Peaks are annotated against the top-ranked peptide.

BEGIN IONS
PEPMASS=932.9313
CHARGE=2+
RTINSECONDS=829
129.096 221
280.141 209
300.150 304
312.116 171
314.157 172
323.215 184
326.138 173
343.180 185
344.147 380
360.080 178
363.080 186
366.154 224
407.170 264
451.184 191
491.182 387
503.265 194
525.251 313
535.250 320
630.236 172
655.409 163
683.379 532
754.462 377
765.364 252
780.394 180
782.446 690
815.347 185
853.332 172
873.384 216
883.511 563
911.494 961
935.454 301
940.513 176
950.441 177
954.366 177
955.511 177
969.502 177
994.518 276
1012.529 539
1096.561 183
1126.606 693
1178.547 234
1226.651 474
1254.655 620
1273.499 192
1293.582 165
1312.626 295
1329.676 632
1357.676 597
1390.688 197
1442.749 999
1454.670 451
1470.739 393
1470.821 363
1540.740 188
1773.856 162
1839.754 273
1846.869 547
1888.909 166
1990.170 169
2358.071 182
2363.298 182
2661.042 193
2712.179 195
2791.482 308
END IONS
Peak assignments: 300.150 is b3+ | 491.182 is y4-NH3+ | 683.379 is b6+ | 754.462 is a7+ | 782.446 is b7+ | 853.332 is y7+ | 911.494 is b8+ | 954.366 is y8+ | 994.518 is b9-H2O+ | 1012.529 is b9+ | 1126.606 is b10+ | 1226.651 is a11+ | 1254.655 is b11+ | 1357.676 is b12+ | 1442.749 is a13+ | 1470.739 is b13+
Peptide: LGEIRNVETNQCLDNM[+15.9949] (firm, 99%)
Error: +1.4 ppm; Matched intensity: 41%; Bonds covered: 9 of 15; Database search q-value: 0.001; Precursor neutral mass: 1863.848 Da; Order not shown by the fragments: L1-E3, I4-N6, D14-M16

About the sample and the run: The sample is from Homo sapiens. Sample conditions: run type: fraction series; strain: IHW09090; material: HLA-homozygous B lymphoblastoid cells; medium: RPMI with 15% fetal bovine serum and sodium pyruvate; extract: HLA-DQ-bound peptides (SPVL3 antibody affinity eluate); fraction: RP-HPLC fraction 21. There was no protease digestion in this experiment. The data come from TripleTOF 5600.